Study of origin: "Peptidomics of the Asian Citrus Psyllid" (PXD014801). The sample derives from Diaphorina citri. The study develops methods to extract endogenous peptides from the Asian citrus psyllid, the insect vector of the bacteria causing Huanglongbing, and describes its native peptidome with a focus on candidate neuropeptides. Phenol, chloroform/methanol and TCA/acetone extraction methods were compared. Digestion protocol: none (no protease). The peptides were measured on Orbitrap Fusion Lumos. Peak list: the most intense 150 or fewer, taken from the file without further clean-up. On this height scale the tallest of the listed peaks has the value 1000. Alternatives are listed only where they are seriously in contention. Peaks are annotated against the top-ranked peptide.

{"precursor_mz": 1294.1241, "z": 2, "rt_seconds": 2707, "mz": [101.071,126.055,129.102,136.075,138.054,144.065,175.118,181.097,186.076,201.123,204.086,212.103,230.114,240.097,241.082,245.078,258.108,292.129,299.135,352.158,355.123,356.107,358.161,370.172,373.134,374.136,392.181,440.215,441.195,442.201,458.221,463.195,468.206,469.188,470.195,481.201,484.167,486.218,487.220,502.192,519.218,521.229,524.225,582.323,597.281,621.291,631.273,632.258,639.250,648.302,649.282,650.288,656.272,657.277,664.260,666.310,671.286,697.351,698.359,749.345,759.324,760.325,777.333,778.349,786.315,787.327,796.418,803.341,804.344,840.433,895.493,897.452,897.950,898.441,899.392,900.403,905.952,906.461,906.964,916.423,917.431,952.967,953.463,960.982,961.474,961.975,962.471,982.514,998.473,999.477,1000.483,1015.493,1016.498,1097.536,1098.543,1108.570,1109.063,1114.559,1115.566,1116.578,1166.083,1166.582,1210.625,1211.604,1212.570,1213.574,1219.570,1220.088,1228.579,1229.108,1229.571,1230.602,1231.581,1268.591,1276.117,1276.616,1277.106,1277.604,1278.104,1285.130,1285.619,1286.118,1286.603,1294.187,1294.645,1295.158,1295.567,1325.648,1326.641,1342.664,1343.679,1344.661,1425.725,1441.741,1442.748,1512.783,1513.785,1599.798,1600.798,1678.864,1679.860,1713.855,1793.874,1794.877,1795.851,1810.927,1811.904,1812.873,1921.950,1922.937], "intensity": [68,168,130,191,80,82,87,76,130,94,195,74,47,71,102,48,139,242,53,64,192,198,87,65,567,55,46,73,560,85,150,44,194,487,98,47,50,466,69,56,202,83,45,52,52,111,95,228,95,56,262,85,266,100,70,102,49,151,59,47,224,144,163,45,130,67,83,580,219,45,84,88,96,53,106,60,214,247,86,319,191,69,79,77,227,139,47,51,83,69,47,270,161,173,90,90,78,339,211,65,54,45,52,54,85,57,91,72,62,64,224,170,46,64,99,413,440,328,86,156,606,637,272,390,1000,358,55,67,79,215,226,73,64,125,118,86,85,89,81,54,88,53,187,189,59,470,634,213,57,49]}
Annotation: 101.071 a1; 136.075 Imm-Y; 212.103 PN internal; 230.114 a2; 240.097 b2-H2O; 241.082 b2-NH3; 245.078 ED internal; 258.108 b2; 292.129 YQ internal; 299.135 PNS internal; 355.123 b3-H2O; 356.107 b3-NH3; 358.161 EDI internal; 370.172 PNSA internal; 373.134 b3; 374.136 b3 iso1; 392.181 DIY internal; 458.221 a4; 468.206 b4-H2O; 469.188 b4-NH3; 470.195 b4-NH3 iso1; 486.218 b4; 487.220 b4 iso1; 502.192 y4-NH3; 519.218 y4; 582.323 PNSAVL internal; 631.273 b5-H2O; 632.258 b5-NH3; 639.250 y5-NH3; 649.282 b5; 650.288 b5 iso1; 656.272 y5; 657.277 y5 iso1; 749.345 a6; 759.324 b6-H2O; 760.325 b6-H2O iso1; 777.333 b6; 786.315 y6-NH3; 803.341 y6; 804.344 y6 iso1; 897.452 y16-NH3(2+); 897.950 y16-NH3(2+) iso1; 899.392 y7-NH3; 900.403 y7-NH3 iso1; 905.952 y16(2+); 906.461 y16(2+) iso1; 906.964 y16(2+) iso2; 916.423 y7; 917.431 y7 iso1; 960.982 y17-H2O(2+); 961.474 y17-NH3(2+); 961.975 y17-NH3(2+) iso1; 962.471 y17-NH3(2+) iso2; 998.473 y8-NH3; 999.477 y8-NH3 iso1; 1000.483 y8-NH3 iso2; 1015.493 y8; 1016.498 y8 iso1; 1097.536 y9-NH3; 1098.543 y9-NH3 iso1; 1114.559 y9; 1115.566 y9 iso1; 1116.578 y9 iso2; 1212.570 y10-NH3; 1213.574 y10-NH3 iso1; 1219.570 b21-NH3(2+); 1229.571 y10; 1285.130 precursor-H2O(2+); 1285.619 precursor-NH3(2+); 1286.118 precursor-NH3(2+) iso1; 1325.648 y11-NH3; 1326.641 y11-NH3 iso1; 1342.664 y11; 1343.679 y11 iso1; 1441.741 y12; 1442.748 y12 iso1; 1512.783 y13; 1513.785 y13 iso1; 1599.798 y14; 1600.798 y14 iso1; 1713.855 y15; 1793.874 y16-NH3; 1794.877 y16-NH3 iso1; 1810.927 y16; 1921.950 y17-NH3
First choice: QEDIYQPNSAVLDVVIFHRDDN
Conf.: 0.99
Other candidates: none
Monoisotopic mass: 2586.2350 Da; Mass error: -0.5 ppm; Matched intensity: 61%; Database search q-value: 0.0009; Residues whose order the peaks leave open: Q1-E2, R19-N22